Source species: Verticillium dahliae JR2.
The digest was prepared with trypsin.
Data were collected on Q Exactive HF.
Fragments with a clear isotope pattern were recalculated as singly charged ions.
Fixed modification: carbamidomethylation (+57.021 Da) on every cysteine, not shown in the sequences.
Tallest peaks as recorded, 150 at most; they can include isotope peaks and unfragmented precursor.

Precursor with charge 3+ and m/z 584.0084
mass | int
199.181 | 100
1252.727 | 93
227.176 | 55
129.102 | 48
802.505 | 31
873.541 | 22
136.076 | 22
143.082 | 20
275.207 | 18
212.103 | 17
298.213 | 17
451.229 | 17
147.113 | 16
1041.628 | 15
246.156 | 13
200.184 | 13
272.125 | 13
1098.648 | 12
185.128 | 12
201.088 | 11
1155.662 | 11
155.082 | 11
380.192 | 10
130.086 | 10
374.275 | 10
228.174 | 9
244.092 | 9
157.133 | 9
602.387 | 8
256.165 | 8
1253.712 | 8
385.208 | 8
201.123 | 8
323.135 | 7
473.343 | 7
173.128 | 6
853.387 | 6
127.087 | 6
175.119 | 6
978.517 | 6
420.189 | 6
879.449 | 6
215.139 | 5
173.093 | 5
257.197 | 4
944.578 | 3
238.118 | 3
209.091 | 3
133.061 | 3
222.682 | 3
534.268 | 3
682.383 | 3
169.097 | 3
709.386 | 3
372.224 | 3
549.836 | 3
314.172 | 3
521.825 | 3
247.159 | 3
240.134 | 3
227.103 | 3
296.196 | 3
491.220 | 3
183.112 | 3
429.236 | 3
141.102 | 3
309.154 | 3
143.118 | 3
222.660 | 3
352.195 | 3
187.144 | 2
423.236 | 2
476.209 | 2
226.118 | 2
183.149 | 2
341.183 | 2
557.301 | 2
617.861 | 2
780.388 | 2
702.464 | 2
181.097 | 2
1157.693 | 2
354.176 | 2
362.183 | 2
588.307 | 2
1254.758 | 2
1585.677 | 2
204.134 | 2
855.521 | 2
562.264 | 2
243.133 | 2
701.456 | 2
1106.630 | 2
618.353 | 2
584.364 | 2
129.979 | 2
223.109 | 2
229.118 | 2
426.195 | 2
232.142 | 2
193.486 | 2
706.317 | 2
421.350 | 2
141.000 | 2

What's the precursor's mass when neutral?
First m/z − 1.00728, then × 3: 1749.003 Da.

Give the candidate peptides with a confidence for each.
ILAAEPGGPAATVEVVKK
Est. probability: 0.99
Alternatives: none

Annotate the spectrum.
127.087 = int PG-CO | 129.102 = y1-H2O | 130.086 = y1-NH3 | 141.102 = int PA-CO | 143.082 = int AA | 147.113 = y1 | 155.082 = int PG | 157.133 = int LA-CO | 169.097 = int PA | 173.093 = int AT | 173.128 = int TV-CO | 183.112 = int TV-H2O | 185.128 = int LA | 199.181 = a2 | 200.184 = a2 iso1 | 201.088 = int AE | 201.123 = int TV | 209.091 = int EP-H2O | 212.103 = int PGG | 226.118 = int GPA | 227.103 = int EP | 227.176 = b2 | 229.118 = int VE | 240.134 = int PAA | 256.165 = int LAA | 257.197 = y2-H2O | 272.125 = int AAE | 275.207 = y2 | 298.213 = b3 | 309.154 = int PGGP | 341.183 = int PAAT | 374.275 = y3 | 380.192 = int PGGPA | 385.208 = int LAAE | 429.236 = int TVEV | 451.229 = int PGGPAA | 473.343 = y4 | 549.836 = y11(2+) | 602.387 = y5 | 617.861 = y13-H2O(2+) | 618.353 = y13-NH3(2+) | 682.383 = y14-H2O(2+) | 701.456 = y6 | 709.386 = b8 | 802.505 = y7 | 855.521 = y8-H2O | 873.541 = y8 | 944.578 = y9 | 1041.628 = y10 | 1098.648 = y11 | 1155.662 = y12 | 1252.727 = y13